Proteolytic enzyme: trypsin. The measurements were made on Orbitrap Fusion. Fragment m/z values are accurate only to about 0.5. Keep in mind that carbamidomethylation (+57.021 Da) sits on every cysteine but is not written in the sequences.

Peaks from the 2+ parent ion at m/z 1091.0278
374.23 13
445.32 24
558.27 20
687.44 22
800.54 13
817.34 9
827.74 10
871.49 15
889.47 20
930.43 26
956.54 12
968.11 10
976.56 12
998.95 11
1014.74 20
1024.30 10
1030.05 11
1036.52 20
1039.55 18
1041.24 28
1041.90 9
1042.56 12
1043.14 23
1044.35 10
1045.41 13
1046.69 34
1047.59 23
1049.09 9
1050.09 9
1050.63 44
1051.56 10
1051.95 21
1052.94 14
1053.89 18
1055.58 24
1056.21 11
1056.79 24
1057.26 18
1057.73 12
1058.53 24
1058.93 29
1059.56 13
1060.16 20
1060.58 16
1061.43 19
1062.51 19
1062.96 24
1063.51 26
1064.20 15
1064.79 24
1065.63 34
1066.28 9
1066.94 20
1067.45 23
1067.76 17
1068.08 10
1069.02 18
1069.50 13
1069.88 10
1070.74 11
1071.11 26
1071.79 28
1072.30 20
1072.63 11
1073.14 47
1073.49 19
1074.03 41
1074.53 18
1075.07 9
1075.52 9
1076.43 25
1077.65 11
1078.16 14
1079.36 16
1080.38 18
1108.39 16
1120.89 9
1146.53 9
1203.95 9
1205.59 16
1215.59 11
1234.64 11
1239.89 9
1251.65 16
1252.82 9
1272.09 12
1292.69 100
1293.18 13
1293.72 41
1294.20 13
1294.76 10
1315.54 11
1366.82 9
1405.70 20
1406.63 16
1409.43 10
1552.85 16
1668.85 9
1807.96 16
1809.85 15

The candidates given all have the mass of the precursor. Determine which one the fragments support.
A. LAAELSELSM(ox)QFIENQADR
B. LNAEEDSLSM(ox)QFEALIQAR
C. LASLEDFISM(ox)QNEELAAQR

C: LASLEDFISM(ox)QNEELAAQR. b and y ions matched: 4 for A, 5 for B and 15 for C.

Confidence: near certain, 99%
Annotated peaks:
  1292.69 y11
  930.43 y8
  445.32 y4
  1058.53 y9
  687.44 y6
  889.47 b8
  1405.70 y12
  558.27 y5
  1205.59 y10
  1552.85 y13
  1251.65 b11
  1807.96 b16
  1406.63 y12 isotope
  871.49 b8-18
  374.23 y3
  976.56 b9
  1234.64 b11-17
  1252.82 b11 isotope